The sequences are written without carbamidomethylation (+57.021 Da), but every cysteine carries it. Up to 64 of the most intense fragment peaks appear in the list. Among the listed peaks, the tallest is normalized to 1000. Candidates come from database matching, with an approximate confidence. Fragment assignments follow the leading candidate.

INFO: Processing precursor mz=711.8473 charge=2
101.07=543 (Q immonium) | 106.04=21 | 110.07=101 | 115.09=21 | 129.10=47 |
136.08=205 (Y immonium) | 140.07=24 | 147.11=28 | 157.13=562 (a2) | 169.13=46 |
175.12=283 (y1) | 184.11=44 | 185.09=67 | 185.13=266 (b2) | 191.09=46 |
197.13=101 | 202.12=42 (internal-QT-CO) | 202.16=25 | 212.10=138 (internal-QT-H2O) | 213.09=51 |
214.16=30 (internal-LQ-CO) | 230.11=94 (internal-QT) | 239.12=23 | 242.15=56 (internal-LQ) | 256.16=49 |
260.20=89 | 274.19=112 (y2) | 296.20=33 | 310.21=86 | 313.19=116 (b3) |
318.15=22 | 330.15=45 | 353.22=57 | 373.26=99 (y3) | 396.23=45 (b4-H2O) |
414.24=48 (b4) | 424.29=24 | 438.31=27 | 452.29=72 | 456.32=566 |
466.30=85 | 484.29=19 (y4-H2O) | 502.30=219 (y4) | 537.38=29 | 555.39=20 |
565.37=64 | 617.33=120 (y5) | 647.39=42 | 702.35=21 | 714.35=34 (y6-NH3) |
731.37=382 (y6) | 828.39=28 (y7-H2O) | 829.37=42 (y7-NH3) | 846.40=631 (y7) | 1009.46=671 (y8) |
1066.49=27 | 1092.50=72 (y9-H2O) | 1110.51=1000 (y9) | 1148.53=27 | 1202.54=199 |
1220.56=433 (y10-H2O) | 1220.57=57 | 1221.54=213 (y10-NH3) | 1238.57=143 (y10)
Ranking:
1. ALQTYDNDEVVR (confidence 0.99)
Modifications: none | Explained intensity: 74% | Bonds covered: 10 of 11 | Source protein: YncI copper-binding domain-containing protein (SRIMR7_19120, A0ABY3Z1V5) | Neutral mass: 1421.680 Da | Order not shown by the fragments: A1-L2

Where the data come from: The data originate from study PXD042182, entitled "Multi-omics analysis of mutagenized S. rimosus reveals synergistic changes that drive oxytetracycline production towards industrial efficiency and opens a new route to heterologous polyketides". Organism(s): Streptomyces rimosus subsp. rimosus. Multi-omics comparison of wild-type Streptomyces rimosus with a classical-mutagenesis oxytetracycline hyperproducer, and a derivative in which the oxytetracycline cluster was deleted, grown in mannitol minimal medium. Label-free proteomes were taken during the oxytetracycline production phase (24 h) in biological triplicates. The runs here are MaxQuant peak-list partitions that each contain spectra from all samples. Cleaved with trypsin. Tandem mass spectra were obtained on Q Exactive HF. Peaks come from MaxQuant's processed lists, in which most multiply charged fragments are given as 1+.